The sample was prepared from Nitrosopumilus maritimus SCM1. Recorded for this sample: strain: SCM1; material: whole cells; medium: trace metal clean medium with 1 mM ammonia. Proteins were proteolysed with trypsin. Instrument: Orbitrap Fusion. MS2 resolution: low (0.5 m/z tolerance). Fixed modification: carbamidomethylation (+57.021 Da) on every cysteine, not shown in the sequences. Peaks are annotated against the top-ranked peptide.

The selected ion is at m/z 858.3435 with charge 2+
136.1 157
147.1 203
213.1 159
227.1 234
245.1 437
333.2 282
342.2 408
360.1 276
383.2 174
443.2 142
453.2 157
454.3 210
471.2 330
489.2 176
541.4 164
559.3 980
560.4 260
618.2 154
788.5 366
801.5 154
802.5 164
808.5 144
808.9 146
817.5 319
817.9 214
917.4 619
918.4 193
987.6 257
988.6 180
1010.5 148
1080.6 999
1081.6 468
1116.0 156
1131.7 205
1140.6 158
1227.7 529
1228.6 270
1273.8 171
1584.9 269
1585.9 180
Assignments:
y1+ +K 147.1
y2+ +W 333.2
y4+ +PE 559.3
y6+ +ND 788.5
y7+ +E 917.4
y8+ +Y 1080.6
y9+ +F 1227.7
b2+ +ED 245.1
b3+ +D 360.1
b4+ +E 489.2
y4-H2O+ 541.4
b2-H2O+ 227.1
b3-H2O+ 342.2
b4-H2O+ 471.2
b5-H2O+ 618.2
Imm-Y 136.1
y4+ isotope 560.4
y7+ isotope 918.4
y8+ isotope 1081.6
y9+ isotope 1228.6
Proposed peptide: EDDEFYENDPEWK (99%)
Modifications: none; Chemical formula: C76H98N16O30; Precursor mass error: +5.2 ppm; Explained intensity: 67%; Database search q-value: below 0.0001; Taxon: Nitrosopumilus maritimus; Order not fixed by the main ion series: E1-D2, N8-D9, P10-E11